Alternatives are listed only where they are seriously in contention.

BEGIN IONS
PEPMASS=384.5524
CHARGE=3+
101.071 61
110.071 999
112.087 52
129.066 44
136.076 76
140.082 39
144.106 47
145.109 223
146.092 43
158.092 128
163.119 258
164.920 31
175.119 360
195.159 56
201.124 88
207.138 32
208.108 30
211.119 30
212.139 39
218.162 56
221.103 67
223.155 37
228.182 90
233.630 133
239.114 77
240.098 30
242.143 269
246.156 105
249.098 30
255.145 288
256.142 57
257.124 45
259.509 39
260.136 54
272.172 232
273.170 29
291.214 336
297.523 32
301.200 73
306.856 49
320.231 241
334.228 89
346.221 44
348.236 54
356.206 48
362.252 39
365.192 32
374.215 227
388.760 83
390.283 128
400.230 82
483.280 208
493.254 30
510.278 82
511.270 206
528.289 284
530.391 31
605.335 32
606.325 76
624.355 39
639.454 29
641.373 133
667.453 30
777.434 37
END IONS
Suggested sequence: [+144.1021]-TQHIQQPR (prob. 99%)
Modifications: an iTRAQ 4-plex tag on the N-terminus
Elemental formula: C46[13C]3H82N17[15N]O14
Calculated monoisotopic mass: 1150.6329 Da
Precursor mass error: +2.2 ppm
Backbone bonds with an ion: 7 of 7
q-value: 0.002
Source protein: Death-associated protein 1 (Dap, Q91XC8)
Taxon: Mus musculus
Observed mass: 1150.635 Da
Peak assignments: immonium Q 101.071 | immonium H 110.071 | immonium R-NH3 112.087 | cleaved tag 145.109 | y1-NH3 158.092 | y1 175.119 | a1 218.162 | b1 246.156 | y2-NH3 255.145 | b3++ 256.142 | int. QQ 257.124 | y2 272.172 | a2 346.221 | b2-H2O 356.206 | b2 374.215 | y3 400.230 | a3 483.280 | y4-H2O 510.278 | b3 511.270 | y4 528.289 | b4 624.355 | y5 641.373

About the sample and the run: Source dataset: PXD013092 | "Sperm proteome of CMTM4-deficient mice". The biological source of the sample is Mus musculus. Conditions of this sample: material: sperm; itraq mix: Cmtm4 knockout and wild type. Enzymatic digestion was performed using trypsin. Recorded on Q Exactive.